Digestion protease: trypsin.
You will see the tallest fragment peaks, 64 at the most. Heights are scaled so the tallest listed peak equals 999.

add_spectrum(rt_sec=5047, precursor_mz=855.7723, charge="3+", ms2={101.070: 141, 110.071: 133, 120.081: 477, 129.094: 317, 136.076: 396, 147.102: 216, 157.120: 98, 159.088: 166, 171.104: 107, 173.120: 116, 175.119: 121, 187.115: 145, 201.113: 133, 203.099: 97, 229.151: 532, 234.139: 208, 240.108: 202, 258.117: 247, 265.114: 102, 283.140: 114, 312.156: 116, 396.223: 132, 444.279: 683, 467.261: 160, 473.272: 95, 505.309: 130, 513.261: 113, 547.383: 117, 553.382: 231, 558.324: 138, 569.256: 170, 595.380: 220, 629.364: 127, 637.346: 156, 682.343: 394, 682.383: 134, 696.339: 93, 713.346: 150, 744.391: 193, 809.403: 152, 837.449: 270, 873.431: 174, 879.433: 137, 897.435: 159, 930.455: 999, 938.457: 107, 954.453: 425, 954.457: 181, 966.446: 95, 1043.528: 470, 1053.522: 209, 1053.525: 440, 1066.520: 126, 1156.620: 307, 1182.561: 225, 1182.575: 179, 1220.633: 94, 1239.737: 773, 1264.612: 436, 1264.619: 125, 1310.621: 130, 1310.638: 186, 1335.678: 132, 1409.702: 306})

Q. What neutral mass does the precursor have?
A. Taking the proton mass 1.00728 off the m/z and then multiplying by 3 gives 2564.295 Da.

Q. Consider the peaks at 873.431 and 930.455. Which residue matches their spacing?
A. Measured gap 57.024 versus residue mass 57.021: a match to glycine (G).

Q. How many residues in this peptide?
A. Its length is 24 residues.

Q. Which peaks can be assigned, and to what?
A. 101.070: Imm-Q, 283.140: internal GQP, 312.156: b3, 396.223: internal GQPL, 444.279: y4, 513.261: y10-H2O^2, 569.256: b5, 629.364: y6, 682.343: b6, 744.391: y7, 873.431: y8, 879.433: b8-H2O, 897.435: b8, 930.455: y9, 954.453: b9, 1043.528: y10, 1053.522: b10, 1156.620: y11, 1182.561: b11, 1310.621: b12, 1409.702: b13

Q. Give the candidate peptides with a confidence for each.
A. DPVEQISQGVEQVILGEDGQPLSK
ID confidence: near certain, 99%

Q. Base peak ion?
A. m/z 930.455 corresponds to y9, i.e. the last 9 residues (GEDGQPLSK), charge 1+.

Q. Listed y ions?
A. y4, y6, y7, y8, y9, y10 and y11.